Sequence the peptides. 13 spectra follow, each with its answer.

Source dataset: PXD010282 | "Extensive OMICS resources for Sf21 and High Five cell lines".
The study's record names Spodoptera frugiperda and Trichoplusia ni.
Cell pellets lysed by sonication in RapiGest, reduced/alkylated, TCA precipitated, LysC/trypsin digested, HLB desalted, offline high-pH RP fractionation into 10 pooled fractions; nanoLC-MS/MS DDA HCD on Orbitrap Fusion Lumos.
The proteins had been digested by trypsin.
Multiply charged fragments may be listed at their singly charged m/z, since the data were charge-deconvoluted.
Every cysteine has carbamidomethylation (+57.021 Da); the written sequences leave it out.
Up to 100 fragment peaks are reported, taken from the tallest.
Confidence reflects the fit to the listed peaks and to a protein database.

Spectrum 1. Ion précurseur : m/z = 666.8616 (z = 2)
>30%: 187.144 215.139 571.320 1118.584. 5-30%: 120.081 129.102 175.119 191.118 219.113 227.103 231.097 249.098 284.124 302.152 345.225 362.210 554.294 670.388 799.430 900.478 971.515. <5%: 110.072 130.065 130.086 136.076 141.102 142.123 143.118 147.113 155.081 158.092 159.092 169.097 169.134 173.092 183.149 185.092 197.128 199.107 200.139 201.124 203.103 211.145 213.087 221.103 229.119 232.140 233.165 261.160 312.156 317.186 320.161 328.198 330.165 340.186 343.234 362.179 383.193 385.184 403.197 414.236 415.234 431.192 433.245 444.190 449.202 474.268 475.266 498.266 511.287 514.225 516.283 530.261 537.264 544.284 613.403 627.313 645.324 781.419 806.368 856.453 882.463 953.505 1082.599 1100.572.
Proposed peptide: TIFATEVPELGR
Confidence: almost certain, 99%
Calculated monoisotopic mass: 1331.7085 Da
Precursor error: +0.1 ppm
Stretches of unproven order: T1-I2
Peaks accounted for: 120.081 [Imm-F]; 155.081 [internal-AT-H2O]; 158.092 [y1-NH3]; 173.092 [internal-AT]; 175.119 [y1]; 187.144 [a2]; 191.118 [internal-FA-CO]; 197.128 [b2-H2O]; 199.107 [internal-PE-CO]; 201.124 [internal-EV-CO]; 203.103 [internal-TE-CO]; 213.087 [internal-TE-H2O]; 215.139 [b2]; 219.113 [internal-FA]; 227.103 [internal-PE]; 229.119 [internal-EV]; 231.097 [internal-TE]; 232.140 [y2]; 233.165 [internal-IF-CO]; 261.160 [internal-IF]; 302.152 [internal-FAT-H2O]; 312.156 [internal-TEV-H2O]; 320.161 [internal-FAT]; 328.198 [y3-NH3]; 330.165 [internal-TEV]; 340.186 [internal-PEL]; 345.225 [y3]; 362.210 [b3]; 415.234 [b4-H2O]; 433.245 [b4]; 449.202 [internal-FATE]; 474.268 [y4]; 516.283 [b5-H2O]; 554.294 [y5-NH3]; 571.320 [y5]; 645.324 [b6-H2O]; 670.388 [y6]; 781.419 [y7-H2O]; 799.430 [y7]; 882.463 [y8-H2O]; 900.478 [y8]; 953.505 [y9-H2O]; 971.515 [y9]; 1100.572 [y10-H2O]; 1118.584 [y10]

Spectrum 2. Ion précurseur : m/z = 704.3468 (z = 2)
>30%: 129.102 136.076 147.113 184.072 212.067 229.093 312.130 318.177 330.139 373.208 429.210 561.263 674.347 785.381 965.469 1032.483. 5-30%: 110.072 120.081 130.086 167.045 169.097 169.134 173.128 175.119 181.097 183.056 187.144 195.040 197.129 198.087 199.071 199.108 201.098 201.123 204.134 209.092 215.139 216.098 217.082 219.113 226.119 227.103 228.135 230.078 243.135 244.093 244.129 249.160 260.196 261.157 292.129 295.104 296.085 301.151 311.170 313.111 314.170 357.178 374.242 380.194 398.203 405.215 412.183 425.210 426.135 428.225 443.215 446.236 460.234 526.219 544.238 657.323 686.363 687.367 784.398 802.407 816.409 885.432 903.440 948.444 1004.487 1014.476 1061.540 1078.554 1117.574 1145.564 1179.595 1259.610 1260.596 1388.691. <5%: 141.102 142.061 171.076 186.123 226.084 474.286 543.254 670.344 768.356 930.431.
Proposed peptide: NNTLYQLDQNGK
Confidence: almost certain, 99%
Calculated monoisotopic mass: 1406.6790 Da
Precursor error: +0.0 ppm
Stretches of unproven order: none
Peaks accounted for: 129.102 [y1-H2O]; 130.086 [y1-NH3]; 136.076 [Imm-Y]; 147.113 [y1]; 186.123 [y2-H2O]; 187.144 [internal-TL-CO]; 197.129 [internal-TL-H2O]; 198.087 [internal-NT-H2O]; 201.098 [a2]; 204.134 [y2]; 212.067 [b2-NH3]; 215.139 [internal-TL]; 216.098 [internal-NT]; 229.093 [b2]; 244.093 [internal-DQ]; 292.129 [internal-YQ]; 301.151 [y3-NH3]; 312.130 [b3-H2O]; 313.111 [b3-NH3]; 318.177 [y3]; 330.139 [b3]; 357.178 [internal-QLD]; 405.215 [internal-LYQ]; 425.210 [b4-H2O]; 428.225 [y4-H2O]; 429.210 [y4-NH3]; 446.236 [y4]; 543.254 [y5-H2O]; 544.238 [y5-NH3]; 561.263 [y5]; 657.323 [y6-NH3]; 674.347 [y6]; 784.398 [y7-H2O]; 785.381 [y7-NH3]; 802.407 [y7]; 948.444 [y8-NH3]; 965.469 [y8]; 1078.554 [y9]; 1179.595 [y10]

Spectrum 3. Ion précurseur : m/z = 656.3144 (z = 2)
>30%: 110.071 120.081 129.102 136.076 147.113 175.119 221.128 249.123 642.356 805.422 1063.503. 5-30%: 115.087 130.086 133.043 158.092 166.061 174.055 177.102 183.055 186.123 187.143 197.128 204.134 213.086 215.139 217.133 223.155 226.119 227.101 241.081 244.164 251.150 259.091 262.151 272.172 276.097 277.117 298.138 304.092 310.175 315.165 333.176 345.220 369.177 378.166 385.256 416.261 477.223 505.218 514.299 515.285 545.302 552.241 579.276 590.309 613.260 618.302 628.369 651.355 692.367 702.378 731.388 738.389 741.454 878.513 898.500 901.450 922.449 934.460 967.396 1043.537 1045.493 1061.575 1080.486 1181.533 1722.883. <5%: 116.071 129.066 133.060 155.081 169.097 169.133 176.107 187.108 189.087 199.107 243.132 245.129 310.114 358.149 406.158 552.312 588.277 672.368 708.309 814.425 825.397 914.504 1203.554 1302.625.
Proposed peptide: TFEEYPEAAVR
Confidence: almost certain, 99%
Calculated monoisotopic mass: 1310.6143 Da
Precursor error: -0.0 ppm
Stretches of unproven order: T1-F2, A9-V10
Peaks accounted for: 120.081 [Imm-F]; 136.076 [Imm-Y]; 158.092 [y1-NH3]; 175.119 [y1]; 221.128 [a2]; 249.123 [b2]; 298.138 [internal-PEA]; 345.220 [y3]; 369.177 [internal-PEAA]; 378.166 [b3]; 406.158 [internal-FEE]; 416.261 [y4]; 545.302 [y5]; 642.356 [y6]; 805.422 [y7]; 934.460 [y8]; 967.396 [b8]; 1045.493 [y9-H2O]; 1063.503 [y9]

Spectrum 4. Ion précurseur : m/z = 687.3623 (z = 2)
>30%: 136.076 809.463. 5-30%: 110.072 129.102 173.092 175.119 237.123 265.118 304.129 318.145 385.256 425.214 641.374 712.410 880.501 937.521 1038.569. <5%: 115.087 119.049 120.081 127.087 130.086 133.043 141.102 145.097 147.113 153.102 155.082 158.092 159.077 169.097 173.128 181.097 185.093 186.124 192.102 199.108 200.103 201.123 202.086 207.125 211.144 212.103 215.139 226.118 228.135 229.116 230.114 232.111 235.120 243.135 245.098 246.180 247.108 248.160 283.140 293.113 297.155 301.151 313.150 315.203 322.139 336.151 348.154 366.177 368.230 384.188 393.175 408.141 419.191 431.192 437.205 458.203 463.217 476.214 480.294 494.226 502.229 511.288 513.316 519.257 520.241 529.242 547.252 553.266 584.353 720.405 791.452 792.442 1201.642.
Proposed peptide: ATYTGAPAGAQPLR
Confidence: almost certain, 99%
Calculated monoisotopic mass: 1372.7099 Da
Precursor error: +0.1 ppm
Stretches of unproven order: A1-T2, P12-L13
Peaks accounted for: 136.076 [Imm-Y]; 141.102 [internal-AP-CO]; 145.097 [a2]; 155.082 [b2-H2O]; 158.092 [y1-NH3]; 159.077 [internal-TG]; 169.097 [internal-AP]; 173.092 [b2]; 175.119 [y1]; 200.103 [internal-AQ]; 211.144 [internal-PL]; 212.103 [internal-TGA-H2O]; 226.118 [internal-QP]; 230.114 [internal-TGA]; 237.123 [internal-TY-CO]; 247.108 [internal-TY-H2O]; 265.118 [internal-TY]; 297.155 [internal-AQP]; 304.129 [internal-YTG-H2O]; 318.145 [b3-H2O]; 322.139 [internal-YTG]; 368.230 [y3-NH3]; 385.256 [y3]; 393.175 [internal-YTGA]; 419.191 [b4-H2O]; 425.214 [internal-PAGAQ]; 437.205 [b4]; 476.214 [b5-H2O]; 494.226 [b5]; 513.316 [y4]; 547.252 [b6-H2O]; 584.353 [y5]; 641.374 [y6]; 712.410 [y7]; 792.442 [y8-NH3]; 809.463 [y8]; 880.501 [y9]; 937.521 [y10]; 1038.569 [y11]; 1201.642 [y12]

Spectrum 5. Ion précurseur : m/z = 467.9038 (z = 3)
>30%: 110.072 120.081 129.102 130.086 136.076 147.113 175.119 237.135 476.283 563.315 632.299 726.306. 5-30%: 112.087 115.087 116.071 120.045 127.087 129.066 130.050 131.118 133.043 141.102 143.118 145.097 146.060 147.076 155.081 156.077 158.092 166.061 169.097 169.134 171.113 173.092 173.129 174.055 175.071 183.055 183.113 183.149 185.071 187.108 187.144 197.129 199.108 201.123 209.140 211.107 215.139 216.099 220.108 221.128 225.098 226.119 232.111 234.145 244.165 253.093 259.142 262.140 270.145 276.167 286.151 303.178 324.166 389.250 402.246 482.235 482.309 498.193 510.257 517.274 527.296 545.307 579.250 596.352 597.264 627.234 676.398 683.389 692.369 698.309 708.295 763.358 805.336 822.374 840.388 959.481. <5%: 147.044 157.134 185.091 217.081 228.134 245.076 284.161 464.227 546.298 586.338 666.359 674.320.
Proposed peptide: VHSSADELSSLTR
Confidence: almost certain, 99%
Calculated monoisotopic mass: 1400.6896 Da
Precursor error: -0.0 ppm
Stretches of unproven order: V1-H2, S4-A5
Peaks accounted for: 110.072 [Imm-H]; 112.087 [Imm-R-NH3]; 158.092 [y1-NH3]; 175.119 [y1]; 209.140 [a2]; 237.135 [b2]; 259.142 [y2-NH3]; 276.167 [y2]; 324.166 [b3]; 389.250 [y3]; 464.227 [b5-H2O]; 476.283 [y4]; 482.235 [b5]; 545.307 [y5-H2O]; 563.315 [y5]; 579.250 [b6-H2O]; 597.264 [b6]; 676.398 [y6]; 698.309 [a7]; 708.295 [b7-H2O]; 726.306 [b7]

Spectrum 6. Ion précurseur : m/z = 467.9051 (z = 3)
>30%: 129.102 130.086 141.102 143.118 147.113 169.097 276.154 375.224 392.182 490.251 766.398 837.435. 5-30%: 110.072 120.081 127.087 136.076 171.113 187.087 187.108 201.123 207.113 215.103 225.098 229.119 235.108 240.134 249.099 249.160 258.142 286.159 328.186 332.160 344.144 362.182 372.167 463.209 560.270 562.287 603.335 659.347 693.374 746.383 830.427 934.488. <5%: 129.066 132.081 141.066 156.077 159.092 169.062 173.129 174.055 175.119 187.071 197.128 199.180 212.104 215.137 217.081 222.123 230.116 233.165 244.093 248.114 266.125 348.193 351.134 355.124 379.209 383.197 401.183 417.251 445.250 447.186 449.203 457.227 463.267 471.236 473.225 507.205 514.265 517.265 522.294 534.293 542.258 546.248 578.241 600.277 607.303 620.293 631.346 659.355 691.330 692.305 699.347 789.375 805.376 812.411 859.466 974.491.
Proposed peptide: GLEGADISHFVEK
Confidence: almost certain, 99%
Calculated monoisotopic mass: 1400.6936 Da
Precursor error: -0.1 ppm
Taxon: Spodoptera frugiperda
Stretches of unproven order: G1-L2, E3-A5
Peaks accounted for: 110.072 [Imm-H]; 120.081 [Imm-F]; 129.102 [y1-H2O]; 130.086 [y1-NH3]; 143.118 [a2]; 147.113 [y1]; 171.113 [b2]; 244.093 [internal-GAD]; 258.142 [y2-H2O]; 276.154 [y2]; 372.167 [internal-SHF]; 375.224 [y3]; 471.236 [internal-SHFV]; 514.265 [y9-H2O++]; 522.294 [y4]; 607.303 [y11-H2O++]; 659.355 [y5]; 746.383 [y6]; 859.466 [y7]; 974.491 [y8]

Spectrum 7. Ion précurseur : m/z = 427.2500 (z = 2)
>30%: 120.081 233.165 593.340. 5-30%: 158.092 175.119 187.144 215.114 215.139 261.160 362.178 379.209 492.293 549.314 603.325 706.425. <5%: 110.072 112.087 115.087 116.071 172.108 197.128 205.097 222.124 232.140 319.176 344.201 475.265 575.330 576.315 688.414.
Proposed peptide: FITLFGR
Confidence: almost certain, 99%
Calculated monoisotopic mass: 852.4858 Da
Precursor error: -0.4 ppm
Stretches of unproven order: none
Peaks accounted for: 112.087 [Imm-R-NH3]; 120.081 [Imm-F]; 158.092 [y1-NH3]; 175.119 [y1]; 187.144 [internal-IT-CO]; 197.128 [internal-IT-H2O]; 205.097 [internal-FG]; 215.114 [y2-NH3]; 215.139 [internal-IT]; 232.140 [y2]; 233.165 [a2]; 261.160 [b2]; 344.201 [b3-H2O]; 362.178 [y3-NH3]; 379.209 [y3]; 475.265 [y4-NH3]; 492.293 [y4]; 575.330 [y5-H2O]; 576.315 [y5-NH3]; 593.340 [y5]; 688.414 [y6-H2O]; 706.425 [y6]

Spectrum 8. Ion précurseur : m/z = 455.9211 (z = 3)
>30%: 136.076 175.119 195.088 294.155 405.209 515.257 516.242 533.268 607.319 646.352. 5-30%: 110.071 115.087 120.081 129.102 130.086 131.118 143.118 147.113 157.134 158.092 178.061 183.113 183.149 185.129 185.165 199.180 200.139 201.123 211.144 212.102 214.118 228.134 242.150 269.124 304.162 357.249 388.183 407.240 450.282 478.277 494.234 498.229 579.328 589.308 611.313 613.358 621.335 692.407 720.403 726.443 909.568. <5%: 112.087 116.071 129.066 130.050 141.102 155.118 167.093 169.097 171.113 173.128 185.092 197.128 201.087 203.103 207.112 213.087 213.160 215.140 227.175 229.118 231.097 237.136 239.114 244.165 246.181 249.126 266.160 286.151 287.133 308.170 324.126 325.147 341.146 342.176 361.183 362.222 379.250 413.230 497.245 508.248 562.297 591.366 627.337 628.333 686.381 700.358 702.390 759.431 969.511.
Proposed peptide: GHVLAELLQTER
Confidence: almost certain, 99%
Calculated monoisotopic mass: 1364.7412 Da
Precursor error: +0.2 ppm
Stretches of unproven order: G1-H2
Peaks accounted for: 110.071 [Imm-H]; 112.087 [Imm-R-NH3]; 157.134 [internal-LA-CO]; 158.092 [y1-NH3]; 167.093 [a2]; 175.119 [y1]; 185.129 [internal-LA]; 185.165 [internal-VL-CO]; 195.088 [b2]; 199.180 [internal-LL-CO]; 201.087 [internal-AE]; 203.103 [internal-TE-CO]; 213.087 [internal-TE-H2O]; 213.160 [internal-VL]; 227.175 [internal-LL]; 231.097 [internal-TE]; 237.136 [internal-HV]; 242.150 [internal-LQ]; 266.160 [a3]; 286.151 [y2-H2O]; 287.133 [y2-NH3]; 294.155 [b3]; 304.162 [y2]; 388.183 [y3-NH3]; 405.209 [y3]; 407.240 [b4]; 450.282 [a5]; 478.277 [b5]; 515.257 [y4-H2O]; 516.242 [y4-NH3]; 533.268 [y4]; 579.328 [a6]; 589.308 [b6-H2O]; 607.319 [b6]; 646.352 [y5]; 692.407 [a7]; 702.390 [b7-H2O]; 720.403 [b7]; 759.431 [y6]

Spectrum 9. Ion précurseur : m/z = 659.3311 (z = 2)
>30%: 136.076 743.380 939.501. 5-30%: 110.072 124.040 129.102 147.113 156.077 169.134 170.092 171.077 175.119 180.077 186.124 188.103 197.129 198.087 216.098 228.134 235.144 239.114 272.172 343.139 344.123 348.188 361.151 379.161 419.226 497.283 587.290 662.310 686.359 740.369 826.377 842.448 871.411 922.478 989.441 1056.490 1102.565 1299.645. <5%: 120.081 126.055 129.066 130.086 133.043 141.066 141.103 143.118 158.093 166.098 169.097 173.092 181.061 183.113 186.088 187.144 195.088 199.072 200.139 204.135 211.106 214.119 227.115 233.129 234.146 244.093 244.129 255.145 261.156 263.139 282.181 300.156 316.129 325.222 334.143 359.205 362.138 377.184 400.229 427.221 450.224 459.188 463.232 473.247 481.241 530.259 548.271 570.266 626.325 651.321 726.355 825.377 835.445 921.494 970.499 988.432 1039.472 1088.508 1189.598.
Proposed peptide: QSYPVGVNNSPR
Confidence: almost certain, 99%
Calculated monoisotopic mass: 1316.6473 Da
Precursor error: +0.3 ppm
Stretches of unproven order: none
Peaks accounted for: 136.076 [Imm-Y]; 158.093 [y1-NH3]; 169.134 [internal-PV-CO]; 175.119 [y1]; 186.124 [internal-VN-CO]; 188.103 [a2]; 197.129 [internal-PV]; 198.087 [b2-H2O]; 199.072 [b2-NH3]; 214.119 [internal-VN]; 216.098 [b2]; 255.145 [y2-NH3]; 272.172 [y2]; 359.205 [y3]; 361.151 [b3-H2O]; 362.138 [b3-NH3]; 379.161 [b3]; 459.188 [b4-NH3]; 473.247 [y4]; 570.266 [y5-NH3]; 587.290 [y5]; 686.359 [y6]; 726.355 [y7-NH3]; 743.380 [y7]; 842.448 [y8]; 921.494 [y9-H2O]; 922.478 [y9-NH3]; 939.501 [y9]; 1102.565 [y10]; 1189.598 [y11]

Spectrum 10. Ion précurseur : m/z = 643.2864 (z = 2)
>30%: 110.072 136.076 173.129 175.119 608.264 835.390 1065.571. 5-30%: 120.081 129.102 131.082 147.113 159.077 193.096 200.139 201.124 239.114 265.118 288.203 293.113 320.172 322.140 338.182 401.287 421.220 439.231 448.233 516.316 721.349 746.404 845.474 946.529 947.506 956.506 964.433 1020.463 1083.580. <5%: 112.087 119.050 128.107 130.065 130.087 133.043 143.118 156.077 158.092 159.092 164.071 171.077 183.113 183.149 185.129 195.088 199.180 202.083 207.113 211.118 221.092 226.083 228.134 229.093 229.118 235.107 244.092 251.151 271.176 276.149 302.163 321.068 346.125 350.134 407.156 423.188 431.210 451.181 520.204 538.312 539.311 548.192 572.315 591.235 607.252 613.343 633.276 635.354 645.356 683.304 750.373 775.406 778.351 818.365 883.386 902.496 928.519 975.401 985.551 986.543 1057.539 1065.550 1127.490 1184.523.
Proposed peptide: TGYENLCCLR
Confidence: almost certain, 99%
Calculated monoisotopic mass: 1284.5591 Da
Precursor error: -0.7 ppm
Taxon: Spodoptera frugiperda
Stretches of unproven order: none
Peaks accounted for: 112.087 [Imm-R-NH3]; 131.082 [a2]; 133.043 [Imm-C(cam)]; 136.076 [Imm-Y]; 158.092 [y1-NH3]; 159.077 [b2]; 175.119 [y1]; 271.176 [y2-NH3]; 288.203 [y2]; 322.140 [b3]; 350.134 [internal-GYE]; 407.156 [internal-YEN]; 423.188 [a4]; 431.210 [y3-NH3]; 448.233 [y3]; 451.181 [b4]; 548.192 [internal-NLCC]; 591.235 [y4-NH3]; 608.264 [y4]; 721.349 [y5]; 818.365 [y6-NH3]; 835.390 [y6]; 964.433 [y7]; 1127.490 [y8]; 1184.523 [y9]

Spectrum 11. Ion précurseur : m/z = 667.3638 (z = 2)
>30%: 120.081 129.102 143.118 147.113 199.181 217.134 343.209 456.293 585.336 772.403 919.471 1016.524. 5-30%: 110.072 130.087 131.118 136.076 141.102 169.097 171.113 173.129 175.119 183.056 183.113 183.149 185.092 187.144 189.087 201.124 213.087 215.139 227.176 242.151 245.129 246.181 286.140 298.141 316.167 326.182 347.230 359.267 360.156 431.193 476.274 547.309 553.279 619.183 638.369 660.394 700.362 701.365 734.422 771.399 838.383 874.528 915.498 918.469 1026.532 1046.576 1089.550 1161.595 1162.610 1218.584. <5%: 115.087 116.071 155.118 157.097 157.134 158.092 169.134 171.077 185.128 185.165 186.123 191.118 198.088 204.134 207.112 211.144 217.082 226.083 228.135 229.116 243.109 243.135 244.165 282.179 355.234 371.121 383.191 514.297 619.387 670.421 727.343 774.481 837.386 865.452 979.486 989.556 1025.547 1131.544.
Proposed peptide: LLQNMDM[Oxidation]ILVK
Confidence: highly likely, 85%
Calculated monoisotopic mass: 1332.7145 Da
Precursor error: -1.1 ppm
Stretches of unproven order: M7-I8
Peaks accounted for: 129.102 [y1-H2O]; 130.087 [y1-NH3]; 147.113 [y1]; 199.181 [a2]; 227.176 [b2]; 246.181 [y2]; 355.234 [b3]; 359.267 [y3]; 619.387 [y5]; 734.422 [y6]; 865.452 [y7]; 915.498 [y8-CH4SO]; 979.486 [y8]; 1089.550 [y9-H2O]

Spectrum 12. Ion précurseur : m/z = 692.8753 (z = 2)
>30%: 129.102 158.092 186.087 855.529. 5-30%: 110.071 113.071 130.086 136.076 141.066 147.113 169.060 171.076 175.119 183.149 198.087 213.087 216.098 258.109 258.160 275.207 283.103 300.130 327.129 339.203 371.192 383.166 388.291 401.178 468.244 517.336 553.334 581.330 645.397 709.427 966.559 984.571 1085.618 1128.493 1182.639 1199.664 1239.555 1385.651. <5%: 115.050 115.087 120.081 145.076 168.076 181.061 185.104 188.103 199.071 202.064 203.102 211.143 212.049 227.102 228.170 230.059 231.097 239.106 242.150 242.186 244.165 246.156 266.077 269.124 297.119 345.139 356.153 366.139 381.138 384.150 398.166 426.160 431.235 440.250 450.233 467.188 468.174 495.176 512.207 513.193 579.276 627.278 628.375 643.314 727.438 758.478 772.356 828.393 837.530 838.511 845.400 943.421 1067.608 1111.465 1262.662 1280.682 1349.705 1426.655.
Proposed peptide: NANTEPLQELKK
Confidence: almost certain, 99%
Calculated monoisotopic mass: 1383.7358 Da
Precursor error: +0.2 ppm
Stretches of unproven order: N1-A2
Peaks accounted for: 129.102 [y1-H2O]; 130.086 [y1-NH3]; 147.113 [y1]; 158.092 [a2]; 168.076 [b2-H2O]; 169.060 [b2-NH3]; 183.149 [internal-PL-CO]; 186.087 [b2]; 188.103 [internal-NT-CO]; 198.087 [internal-NT-H2O]; 203.102 [internal-TE-CO]; 211.143 [internal-PL]; 213.087 [internal-TE-H2O]; 216.098 [internal-NT]; 227.102 [internal-EP]; 231.097 [internal-TE]; 242.150 [internal-LQ]; 242.186 [internal-LK]; 258.109 [internal-QE]; 275.207 [y2]; 283.103 [b3-NH3]; 300.130 [b3]; 327.129 [internal-NTE-H2O]; 339.203 [internal-PLQ]; 345.139 [internal-NTE]; 371.192 [internal-LQE]; 383.166 [b4-H2O]; 384.150 [b4-NH3]; 388.291 [y3]; 401.178 [b4]; 468.244 [internal-EPLQ]; 512.207 [b5-H2O]; 513.193 [b5-NH3]; 517.336 [y4]; 581.330 [internal-PLQEL]; 627.278 [b6]; 645.397 [y5]; 709.427 [internal-PLQELK]; 758.478 [y6]; 855.529 [y7]; 966.559 [y8-H2O]; 984.571 [y8]; 1067.608 [y9-H2O]; 1085.618 [y9]; 1182.639 [y10-NH3]; 1199.664 [y10]

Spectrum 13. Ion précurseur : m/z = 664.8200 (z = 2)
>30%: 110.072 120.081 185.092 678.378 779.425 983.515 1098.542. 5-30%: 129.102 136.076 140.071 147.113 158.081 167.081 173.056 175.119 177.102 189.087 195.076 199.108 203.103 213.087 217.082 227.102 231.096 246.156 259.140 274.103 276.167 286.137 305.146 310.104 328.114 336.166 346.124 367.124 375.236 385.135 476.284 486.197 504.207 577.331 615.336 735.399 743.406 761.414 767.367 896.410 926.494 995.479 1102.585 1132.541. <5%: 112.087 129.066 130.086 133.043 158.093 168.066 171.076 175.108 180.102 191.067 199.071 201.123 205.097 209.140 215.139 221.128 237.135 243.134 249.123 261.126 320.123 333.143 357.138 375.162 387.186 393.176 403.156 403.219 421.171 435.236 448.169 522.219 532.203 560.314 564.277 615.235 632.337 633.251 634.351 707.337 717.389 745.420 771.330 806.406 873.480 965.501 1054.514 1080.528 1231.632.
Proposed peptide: ETDGFTTTTVTR
Confidence: almost certain, 99%
Calculated monoisotopic mass: 1327.6256 Da
Precursor error: -0.1 ppm
Stretches of unproven order: E1-T2
Peaks accounted for: 112.087 [Imm-R-NH3]; 120.081 [Imm-F]; 158.093 [y1-NH3]; 173.056 [internal-DG]; 175.119 [y1]; 177.102 [internal-GF-CO]; 189.087 [internal-TD-CO]; 199.071 [internal-TD-H2O]; 201.123 [internal-TV]; 203.103 [a2]; 205.097 [internal-GF]; 213.087 [b2-H2O]; 217.082 [internal-TD]; 221.128 [internal-FT-CO]; 231.096 [b2]; 249.123 [internal-FT]; 259.140 [y2-NH3]; 274.103 [internal-TDG]; 276.167 [y2]; 320.123 [internal-DGF]; 328.114 [b3-H2O]; 346.124 [b3]; 375.236 [y3]; 385.135 [b4-H2O]; 403.219 [internal-TTTV]; 421.171 [internal-TDGF]; 476.284 [y4]; 532.203 [b5-H2O]; 577.331 [y5]; 633.251 [b6-H2O]; 678.378 [y6]; 761.414 [y7-H2O]; 779.425 [y7]; 926.494 [y8]; 965.501 [y9-H2O]; 983.515 [y9]; 1080.528 [y10-H2O]; 1098.542 [y10]